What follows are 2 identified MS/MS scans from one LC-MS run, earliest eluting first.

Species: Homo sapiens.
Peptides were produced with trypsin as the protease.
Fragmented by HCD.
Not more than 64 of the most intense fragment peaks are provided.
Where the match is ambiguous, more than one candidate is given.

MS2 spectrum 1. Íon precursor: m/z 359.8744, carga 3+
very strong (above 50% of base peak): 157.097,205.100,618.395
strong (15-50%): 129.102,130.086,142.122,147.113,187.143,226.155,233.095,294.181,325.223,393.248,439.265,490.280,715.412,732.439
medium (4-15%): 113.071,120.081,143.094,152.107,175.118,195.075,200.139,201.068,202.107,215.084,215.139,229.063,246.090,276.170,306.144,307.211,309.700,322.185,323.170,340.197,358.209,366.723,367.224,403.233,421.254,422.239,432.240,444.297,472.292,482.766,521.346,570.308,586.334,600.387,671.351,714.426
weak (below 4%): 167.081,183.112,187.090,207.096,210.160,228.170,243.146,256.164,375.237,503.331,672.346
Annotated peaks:
m/z 147.113: y1 +K
m/z 294.181: y2 +F
m/z 393.248: y3 +V
m/z 521.346: y4 +K
m/z 618.395: y5 +P
m/z 309.700: y5²⁺
m/z 732.439: y6 +N
m/z 366.723: y6²⁺
m/z 432.240: y7²⁺ +M
m/z 482.766: y8²⁺ +T
m/z 215.139: b2 +IT
m/z 129.102: y1-H2O
m/z 130.086: y1-NH3
m/z 276.170: y2-H2O
m/z 375.237: y3-H2O
m/z 503.331: y4-H2O
m/z 715.412: y6-NH3
m/z 358.209: y6-NH3²⁺
m/z 187.143: a2
m/z 325.223: int PKV
m/z 340.197: int NPK
m/z 439.265: int NPKV
m/z 472.292: int PKVF
m/z 120.081: immonium F
Candidates, best first:
- ITMNPKVFK	0.99

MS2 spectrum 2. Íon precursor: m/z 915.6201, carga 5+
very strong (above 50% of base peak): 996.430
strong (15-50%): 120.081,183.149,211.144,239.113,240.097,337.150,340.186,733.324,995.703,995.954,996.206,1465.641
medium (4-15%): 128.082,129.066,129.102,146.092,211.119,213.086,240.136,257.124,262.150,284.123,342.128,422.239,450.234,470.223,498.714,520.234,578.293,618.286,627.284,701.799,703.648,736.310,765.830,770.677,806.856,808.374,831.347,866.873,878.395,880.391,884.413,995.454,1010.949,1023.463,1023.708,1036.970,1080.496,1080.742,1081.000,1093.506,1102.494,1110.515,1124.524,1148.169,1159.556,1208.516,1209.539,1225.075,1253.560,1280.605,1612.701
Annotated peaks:
m/z 262.150: y2 +SR
m/z 520.234: y4 +EE
m/z 736.310: y6 +SE
m/z 996.430: y8 +PY
m/z 498.714: y8²⁺
m/z 1124.524: y9 +K
m/z 1253.560: y10 +E
m/z 627.284: y10²⁺
m/z 1465.641: y12 +PD
m/z 733.324: y12²⁺
m/z 1612.701: y13 +F
m/z 806.856: y13²⁺
m/z 880.391: y14²⁺ +F
m/z 1010.949: y16²⁺ +NF
m/z 1159.556: y19²⁺ +ALL
m/z 1225.075: y20²⁺ +M
m/z 257.124: b2 +QQ
m/z 239.113: b2-H2O
m/z 240.097: b2-NH3
m/z 337.150: b3-NH3
m/z 450.234: b4-NH3
m/z 578.293: b5-H2O
m/z 183.149: int PL-CO
m/z 211.144: int PL
m/z 213.086: int PD
m/z 284.123: int EPG
m/z 340.186: int PLE
m/z 342.128: int PDE
m/z 470.223: int PDEK
m/z 120.081: immonium F
Candidates, best first:
- QQPLEPGEAALHSDSQDGHQMALLNFFFPDEKPYSEEESR	0.90